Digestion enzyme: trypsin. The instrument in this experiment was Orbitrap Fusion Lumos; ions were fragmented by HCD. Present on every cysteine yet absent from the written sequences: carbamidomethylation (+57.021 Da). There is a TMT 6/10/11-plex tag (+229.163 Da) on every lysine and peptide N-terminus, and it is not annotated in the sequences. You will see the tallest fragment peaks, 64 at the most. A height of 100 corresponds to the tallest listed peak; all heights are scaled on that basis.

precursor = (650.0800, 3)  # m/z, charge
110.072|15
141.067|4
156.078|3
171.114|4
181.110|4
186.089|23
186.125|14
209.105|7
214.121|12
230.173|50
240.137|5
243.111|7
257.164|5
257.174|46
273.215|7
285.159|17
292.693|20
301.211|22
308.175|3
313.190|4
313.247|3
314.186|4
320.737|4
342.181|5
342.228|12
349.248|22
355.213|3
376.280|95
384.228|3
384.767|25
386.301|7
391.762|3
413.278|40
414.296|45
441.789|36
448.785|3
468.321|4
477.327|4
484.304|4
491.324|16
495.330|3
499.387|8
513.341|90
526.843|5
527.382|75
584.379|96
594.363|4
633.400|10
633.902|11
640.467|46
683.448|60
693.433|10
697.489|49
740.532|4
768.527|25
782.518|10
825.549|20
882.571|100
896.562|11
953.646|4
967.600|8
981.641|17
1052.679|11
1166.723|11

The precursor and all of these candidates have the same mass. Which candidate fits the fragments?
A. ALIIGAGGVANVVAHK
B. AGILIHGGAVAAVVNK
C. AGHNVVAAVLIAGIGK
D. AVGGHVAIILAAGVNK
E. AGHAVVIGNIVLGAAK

It's A: ALIIGAGGVANVVAHK.

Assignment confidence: 0.99
Annotated peaks:
m/z 110.07: immonium H
m/z 171.11: IG internal
m/z 181.11: AH-CO internal
m/z 186.09: AN internal
m/z 186.13: NV-CO internal
m/z 209.11: AH internal
m/z 214.12: NV internal
m/z 230.17: whole tag
m/z 243.11: GAGG internal
m/z 257.17: y2++
m/z 273.22: a1+
m/z 285.16: VAN internal
m/z 292.69: y3++
m/z 301.21: b1+
m/z 308.18: VAH internal
m/z 313.19: NVV internal
m/z 342.18: GVAN internal
m/z 342.23: y4++
m/z 376.28: y1+
m/z 384.23: VANV internal
m/z 386.30: a2+
m/z 391.76: y5++
m/z 414.30: b2+
m/z 448.79: y6++
m/z 484.30: y7++
m/z 495.33: y2-H2O+
m/z 499.39: a3+
m/z 513.34: y2+
m/z 527.38: b3+
m/z 584.38: y3+
m/z 640.47: b4+
m/z 683.45: y4+
m/z 697.49: b5+
m/z 740.53: a6+
m/z 768.53: b6+
m/z 782.52: y5+
m/z 825.55: b7+
m/z 882.57: b8+
m/z 896.56: y6+
m/z 953.65: a9+
m/z 967.60: y7+
m/z 981.64: b9+
m/z 1052.68: b10+
m/z 1166.72: b11+